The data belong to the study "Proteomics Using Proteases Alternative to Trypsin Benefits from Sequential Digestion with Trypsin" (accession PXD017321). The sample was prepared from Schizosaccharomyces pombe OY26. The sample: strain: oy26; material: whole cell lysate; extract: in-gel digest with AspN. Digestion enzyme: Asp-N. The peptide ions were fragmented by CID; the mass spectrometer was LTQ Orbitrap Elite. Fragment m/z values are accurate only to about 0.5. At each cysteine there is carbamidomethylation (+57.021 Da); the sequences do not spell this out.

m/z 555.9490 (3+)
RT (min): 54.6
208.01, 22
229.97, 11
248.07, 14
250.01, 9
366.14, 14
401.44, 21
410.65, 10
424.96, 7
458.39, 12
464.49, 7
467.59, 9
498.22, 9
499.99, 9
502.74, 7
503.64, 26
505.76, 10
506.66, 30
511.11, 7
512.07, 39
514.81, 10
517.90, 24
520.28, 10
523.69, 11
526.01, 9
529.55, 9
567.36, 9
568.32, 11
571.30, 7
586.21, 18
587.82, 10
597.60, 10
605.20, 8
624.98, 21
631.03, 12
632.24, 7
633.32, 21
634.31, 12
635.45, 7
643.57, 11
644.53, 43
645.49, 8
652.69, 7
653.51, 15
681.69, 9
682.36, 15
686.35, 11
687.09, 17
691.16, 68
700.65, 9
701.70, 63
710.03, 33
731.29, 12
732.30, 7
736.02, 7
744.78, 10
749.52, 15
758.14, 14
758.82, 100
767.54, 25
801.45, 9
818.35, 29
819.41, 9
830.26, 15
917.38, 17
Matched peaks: 229.97 (y2-H2O or b4++) | 248.07 (y2) | 424.96 (b7++) | 512.07 (b13+++) | 568.32 (b5-H2O) | 586.21 (b5) | 605.20 (y10++) | 633.32 (y11++) | 644.53 (b11-H2O++) | 653.51 (b11++) | 691.16 (y12++) | 710.03 (b12++) | 731.29 (y6 or b6-H2O) | 758.82 (b13-H2O++ or b13-NH3++) | 767.54 (b13++) | 818.35 (y7) | 819.41 (y7 isotope) | 917.38 (y8)
Interpretation: [Acetyl]-DKDGKYVSKELIDN, fairly high, 85%
Modified residues: acetylation on the N-terminus
Error: -0.3 ppm
Share of listed intensity explained: 45%
Protein match: Phosphoglycerate mutase (gpm1, P36623)
Protein positions: 198-211
Stretches of unproven order: D1-K2, S8-L11